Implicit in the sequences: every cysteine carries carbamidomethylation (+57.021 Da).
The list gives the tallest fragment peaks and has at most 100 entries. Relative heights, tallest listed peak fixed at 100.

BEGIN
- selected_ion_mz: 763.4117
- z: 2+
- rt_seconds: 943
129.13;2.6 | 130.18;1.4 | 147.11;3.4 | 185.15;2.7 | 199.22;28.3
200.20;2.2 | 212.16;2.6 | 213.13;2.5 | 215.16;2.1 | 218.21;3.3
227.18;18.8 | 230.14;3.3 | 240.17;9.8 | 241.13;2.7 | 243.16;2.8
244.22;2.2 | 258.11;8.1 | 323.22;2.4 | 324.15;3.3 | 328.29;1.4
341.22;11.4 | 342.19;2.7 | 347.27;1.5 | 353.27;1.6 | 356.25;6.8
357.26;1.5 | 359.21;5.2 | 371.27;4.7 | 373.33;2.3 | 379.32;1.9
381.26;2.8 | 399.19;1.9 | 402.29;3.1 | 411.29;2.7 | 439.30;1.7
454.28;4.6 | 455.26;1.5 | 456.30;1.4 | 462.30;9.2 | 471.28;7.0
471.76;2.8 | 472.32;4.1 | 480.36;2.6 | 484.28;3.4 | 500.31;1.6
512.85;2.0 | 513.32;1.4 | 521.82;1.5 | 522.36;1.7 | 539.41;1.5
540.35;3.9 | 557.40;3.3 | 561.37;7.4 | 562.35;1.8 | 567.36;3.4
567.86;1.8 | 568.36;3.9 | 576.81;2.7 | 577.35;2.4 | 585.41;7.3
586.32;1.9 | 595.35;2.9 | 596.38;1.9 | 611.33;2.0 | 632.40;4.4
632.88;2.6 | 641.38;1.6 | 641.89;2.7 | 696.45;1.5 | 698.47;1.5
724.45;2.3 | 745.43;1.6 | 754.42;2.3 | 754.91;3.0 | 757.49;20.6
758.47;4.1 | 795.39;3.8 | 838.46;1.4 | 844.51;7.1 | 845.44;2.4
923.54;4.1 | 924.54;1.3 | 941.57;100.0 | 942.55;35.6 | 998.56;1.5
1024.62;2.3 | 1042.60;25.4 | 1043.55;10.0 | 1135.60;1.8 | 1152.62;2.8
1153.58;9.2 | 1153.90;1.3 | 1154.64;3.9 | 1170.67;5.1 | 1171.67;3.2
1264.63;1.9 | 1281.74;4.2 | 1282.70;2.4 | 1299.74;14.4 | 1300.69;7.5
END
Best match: LIEQTPSPVVDEAK
Confidence: 0.99
Molecular formula: C67H112N16O24
Theoretical neutral mass: 1524.8035 Da
Share of listed intensity explained: 68%
Cleavages seen: 11 of 13
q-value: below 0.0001
Protein match: Carbamoyl-phosphate synthase L chain ATP-binding (Nmar_0273, A9A341)
Residues: 238-251
Species: Nitrosopumilus maritimus
Observed mass: 1524.809 Da
Matched peaks: {"941.57": "y9", "942.55": "y9 iso1", "199.22": "a2", "1042.60": "y10", "757.49": "y7", "227.18": "b2", "1299.74": "y12", "1043.55": "y10 iso1", "1153.58": "y11-17", "462.30": "y4", "1300.69": "y12 iso1", "561.37": "y5", "585.41": "b5", "844.51": "y8", "471.28": "y9^2", "356.25": "b3", "1170.67": "y11", "1281.74": "y12-18", "758.47": "y7 iso1", "923.54": "y9-18", "568.36": "b5-17", "147.11": "y1", "484.28": "b4", "567.36": "b5-18", "557.40": "a5", "218.21": "y2", "1171.67": "y11 iso1", "1152.62": "y11-18", "129.13": "y1-18", "845.44": "y8 iso1", "1024.62": "y10-18", "586.32": "b5 iso1", "562.35": "y5 iso1", "357.26": "b3 iso1", "347.27": "y3"}

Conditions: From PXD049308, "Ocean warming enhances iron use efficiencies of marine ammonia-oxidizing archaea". The sample was sourced from Nitrosopumilus maritimus SCM1. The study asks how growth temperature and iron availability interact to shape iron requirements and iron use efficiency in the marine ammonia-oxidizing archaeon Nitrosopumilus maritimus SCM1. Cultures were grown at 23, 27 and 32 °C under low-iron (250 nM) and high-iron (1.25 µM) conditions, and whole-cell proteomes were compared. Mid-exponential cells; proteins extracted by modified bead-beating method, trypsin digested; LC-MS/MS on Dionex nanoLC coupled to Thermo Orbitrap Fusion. The sample: strain: SCM1; material: whole cells; medium: trace metal clean medium with 1 mM ammonia. The proteins had been digested by trypsin. Instrument for these spectra: Orbitrap Fusion. Fragment m/z values are accurate only to about 0.5.